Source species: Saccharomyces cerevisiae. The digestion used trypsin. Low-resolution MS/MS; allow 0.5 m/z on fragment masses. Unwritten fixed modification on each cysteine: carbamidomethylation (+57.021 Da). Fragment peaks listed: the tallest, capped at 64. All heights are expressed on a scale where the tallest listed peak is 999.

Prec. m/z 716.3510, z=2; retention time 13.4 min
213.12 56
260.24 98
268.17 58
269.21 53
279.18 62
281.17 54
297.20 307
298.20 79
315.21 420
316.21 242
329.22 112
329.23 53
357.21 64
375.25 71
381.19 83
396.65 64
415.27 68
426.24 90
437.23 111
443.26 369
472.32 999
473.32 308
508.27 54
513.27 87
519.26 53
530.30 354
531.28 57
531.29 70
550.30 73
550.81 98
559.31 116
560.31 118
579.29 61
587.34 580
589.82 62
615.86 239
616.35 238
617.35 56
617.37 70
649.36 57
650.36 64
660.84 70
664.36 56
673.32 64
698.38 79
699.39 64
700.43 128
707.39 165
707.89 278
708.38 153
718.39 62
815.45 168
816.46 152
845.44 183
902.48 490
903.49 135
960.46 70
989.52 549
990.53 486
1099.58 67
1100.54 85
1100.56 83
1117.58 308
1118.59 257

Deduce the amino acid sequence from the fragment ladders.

The precursor at m/z 716.3510, charge 2+, has a neutral mass of 1430.687 Da.

y series, C-terminal residue first, counted from water plus a proton (19.018):
y2 260.24: +241.22 = perhaps K/Q + L/I (order unknown)
y3 375.25: +115.01 = D
y4 472.32: +97.07 = P
y5 587.34: +115.02 = D
y6 700.43: +113.09 = L/I
y7 815.45: +115.02 = D
y8 902.48: +87.03 = S
y9 989.52: +87.04 = S
y10 1117.58: +128.06 = K/Q
Remainder from the last y ion to MH+: 314.11 = perhaps K/Q + W (order unknown)

Series: b; read from: N-terminus; start: a proton (1.007):
b ion 315.21: +314.20 = perhaps K/Q + W (order unknown)
b ion 443.26: +128.05 = K/Q
b ion 530.30: +87.04 = S
b ion 617.37: +87.07 = S
b ion 845.44: +228.07 = perhaps D + L/I, or E + V, or M + P, or N + N (order unknown)
b ion 960.46: +115.02 = D

From these steps alone: <gap 314.20>(K/Q)SSDLDPD<gap 241.22>. Any L could be I.

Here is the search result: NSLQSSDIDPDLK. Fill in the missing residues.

314.20: NSL, 314.159 by calculation
241.22: LK, 241.179 by calculation
Whole peptide: calculated 1430.689 Da, measured 1430.687.

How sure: 0.99
Interpreted peaks:
ion	m/z
y4	472.32
y5	587.34
y9	989.52
y8	902.48
b3	315.21
b4	443.26
b5	530.30
y4 13C	473.32
y10	1117.58
b3-H2O	297.20
y10 13C	1118.59
y11 2+	615.86
b8	845.44
y7	815.45
precursor-H2O 2+	707.39
y8 13C	903.49
y6	700.43
y10 2+	559.31
y2	260.24
b4-NH3	426.24
b5-NH3	513.27
y10-NH3	1100.54
y10-H2O 2+	550.30
y3	375.25
b6	617.37
b9	960.46
a4	415.27
y10-H2O	1099.58
y3-H2O	357.21
y12-H2O 2+	650.36
b5 13C	531.28